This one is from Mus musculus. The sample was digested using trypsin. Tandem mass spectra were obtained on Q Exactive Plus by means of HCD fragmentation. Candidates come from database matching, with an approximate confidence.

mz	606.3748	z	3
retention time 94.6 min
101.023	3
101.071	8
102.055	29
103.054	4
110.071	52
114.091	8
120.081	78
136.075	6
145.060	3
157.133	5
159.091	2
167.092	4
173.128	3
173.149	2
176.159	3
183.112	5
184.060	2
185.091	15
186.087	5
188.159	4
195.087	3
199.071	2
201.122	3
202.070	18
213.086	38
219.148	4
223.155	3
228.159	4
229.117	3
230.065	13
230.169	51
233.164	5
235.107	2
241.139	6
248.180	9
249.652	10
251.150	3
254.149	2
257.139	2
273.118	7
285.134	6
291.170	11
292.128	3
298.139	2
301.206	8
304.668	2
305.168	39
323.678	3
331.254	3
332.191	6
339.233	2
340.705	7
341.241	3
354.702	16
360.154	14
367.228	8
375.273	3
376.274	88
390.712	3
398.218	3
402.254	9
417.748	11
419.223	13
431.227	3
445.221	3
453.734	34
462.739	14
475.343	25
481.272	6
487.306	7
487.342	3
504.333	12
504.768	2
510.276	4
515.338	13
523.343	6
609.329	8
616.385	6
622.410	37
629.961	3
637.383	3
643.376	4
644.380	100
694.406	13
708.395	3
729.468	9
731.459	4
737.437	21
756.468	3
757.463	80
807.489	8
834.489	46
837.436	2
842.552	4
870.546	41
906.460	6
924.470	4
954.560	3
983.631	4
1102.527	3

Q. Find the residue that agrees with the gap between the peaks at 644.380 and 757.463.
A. The match is leucine or isoleucine (L/I): gap 113.083, residue mass 113.084.

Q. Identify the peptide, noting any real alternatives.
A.
#1 (tmt)-ATLEILIPDFVK(tmt) [99%]

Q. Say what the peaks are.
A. y1 (376.274); y2 (475.343); y3 (622.410); y4 (737.437); y5 (834.489); y5++ (417.748); b1 (301.206); b2 (402.254); b3 (515.338); b4 (644.380); b5 (757.463); b6 (870.546); b7 (983.631); y9-NH3++ (643.376); a3 (487.342); a4 (616.385); a5 (729.468); a6 (842.552); int. PD-CO (185.091); int. PD (213.086); int. PDF (360.154); imm. E (102.055); imm. F (120.081); whole tag (230.169)